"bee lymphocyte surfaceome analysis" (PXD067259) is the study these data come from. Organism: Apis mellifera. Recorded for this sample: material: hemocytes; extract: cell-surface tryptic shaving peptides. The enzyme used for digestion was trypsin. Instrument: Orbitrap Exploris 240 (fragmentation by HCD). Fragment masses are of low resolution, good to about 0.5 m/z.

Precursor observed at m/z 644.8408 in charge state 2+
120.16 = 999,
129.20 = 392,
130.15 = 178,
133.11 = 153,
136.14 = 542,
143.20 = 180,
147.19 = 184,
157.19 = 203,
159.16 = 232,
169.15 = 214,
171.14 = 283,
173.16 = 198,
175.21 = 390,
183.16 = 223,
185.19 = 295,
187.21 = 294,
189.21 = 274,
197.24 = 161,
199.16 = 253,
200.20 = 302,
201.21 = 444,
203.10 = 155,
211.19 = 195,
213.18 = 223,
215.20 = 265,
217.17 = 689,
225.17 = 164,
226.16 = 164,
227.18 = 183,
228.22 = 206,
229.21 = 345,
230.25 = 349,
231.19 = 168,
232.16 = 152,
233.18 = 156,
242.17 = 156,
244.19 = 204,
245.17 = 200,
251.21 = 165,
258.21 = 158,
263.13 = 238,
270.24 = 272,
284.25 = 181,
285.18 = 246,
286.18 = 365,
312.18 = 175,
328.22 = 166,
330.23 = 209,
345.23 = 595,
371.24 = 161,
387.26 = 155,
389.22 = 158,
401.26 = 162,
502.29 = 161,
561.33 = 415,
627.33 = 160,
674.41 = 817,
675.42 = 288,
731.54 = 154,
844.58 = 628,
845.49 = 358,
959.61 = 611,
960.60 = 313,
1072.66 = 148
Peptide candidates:
1. TDIDGILTDLGR - 99%
Mods: none
Molecular formula: C54H93N15O21
Monoisotopic mass: 1287.6670 Da
Mass error: +0.0 ppm
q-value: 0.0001
From protein: Serine/threonine-protein phosphatase PGAM5, mitochondrial (412666, A0A7M7GAN8)
Species: Apis mellifera
Order not shown by the fragments: T1-D2, T8-D9, L10-G11
Fragment annotation: 175.21 -> y1, 345.23 -> y3, 561.33 -> y5, 674.41 -> y6, 844.58 -> y8, 959.61 -> y9, 1072.66 -> y10, 217.17 -> b2, 330.23 -> b3, 502.29 -> b5, 157.19 -> y1-H2O, 215.20 -> y2-NH3, 199.16 -> b2-H2O, 312.18 -> b3-H2O, 189.21 -> a2, 675.42 -> y6 13C, 845.49 -> y8 13C, 960.60 -> y9 13C